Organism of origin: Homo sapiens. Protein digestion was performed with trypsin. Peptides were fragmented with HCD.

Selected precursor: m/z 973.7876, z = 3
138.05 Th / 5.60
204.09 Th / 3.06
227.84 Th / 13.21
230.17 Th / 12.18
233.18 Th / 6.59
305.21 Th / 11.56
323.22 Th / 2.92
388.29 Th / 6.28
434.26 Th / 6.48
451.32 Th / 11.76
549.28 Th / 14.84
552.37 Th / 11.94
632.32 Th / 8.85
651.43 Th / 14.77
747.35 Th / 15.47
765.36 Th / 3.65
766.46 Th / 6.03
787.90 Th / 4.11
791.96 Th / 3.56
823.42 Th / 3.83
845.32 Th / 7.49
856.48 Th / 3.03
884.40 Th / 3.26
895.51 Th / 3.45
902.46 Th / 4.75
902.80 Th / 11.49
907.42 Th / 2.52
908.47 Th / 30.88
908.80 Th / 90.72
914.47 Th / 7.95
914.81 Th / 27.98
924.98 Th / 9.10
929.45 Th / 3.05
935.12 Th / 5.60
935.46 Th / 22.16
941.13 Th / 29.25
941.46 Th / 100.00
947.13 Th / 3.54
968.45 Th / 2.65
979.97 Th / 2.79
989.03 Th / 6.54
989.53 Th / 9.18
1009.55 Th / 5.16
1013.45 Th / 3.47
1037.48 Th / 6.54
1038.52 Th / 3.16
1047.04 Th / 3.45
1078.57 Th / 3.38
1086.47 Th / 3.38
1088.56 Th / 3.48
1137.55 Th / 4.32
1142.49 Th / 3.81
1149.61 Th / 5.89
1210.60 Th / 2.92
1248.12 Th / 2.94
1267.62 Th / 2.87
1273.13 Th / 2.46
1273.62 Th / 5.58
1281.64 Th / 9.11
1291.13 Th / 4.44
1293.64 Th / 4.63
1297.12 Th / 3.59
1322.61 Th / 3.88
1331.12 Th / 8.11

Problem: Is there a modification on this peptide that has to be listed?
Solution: Yes. On the peptide: a TMTpro tag on the N-terminus, phosphorylation on T3, a TMTpro tag on K8, phosphorylation on S10 and a TMTpro tag on K16.

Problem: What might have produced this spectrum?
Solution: [TMTpro]-EDT[Phospho]DHEEK[TMTpro]AS[Phospho]NEDVTK[TMTpro]
Reliability: 99%

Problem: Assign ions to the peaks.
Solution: 451.32 (y1), 552.37 (y2), 651.43 (y3), 766.46 (y4), 895.51 (y5), 1009.55 (y6), 434.26 (b1), 549.28 (b2), 845.32 (b4), 1078.57 (y7-H3PO4), 1149.61 (y8-H3PO4), 989.03 (y12-H3PO4++), 632.32 (b3-H3PO4), 747.35 (b4-H3PO4), 884.40 (b5-H3PO4), 1013.45 (b6-H3PO4), 1142.49 (b7-H3PO4), 787.90 (b8-H3PO4++), 823.42 (b9-H3PO4++), 941.13 (p-H3PO4+++), 305.21 (tag ion), 989.53 (y12-H3PO4++ M+1)

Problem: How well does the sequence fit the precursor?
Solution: +0.1 ppm, based on a calculated m/z of 973.7875.

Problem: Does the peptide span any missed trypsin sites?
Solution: The peptide has 1, after K8.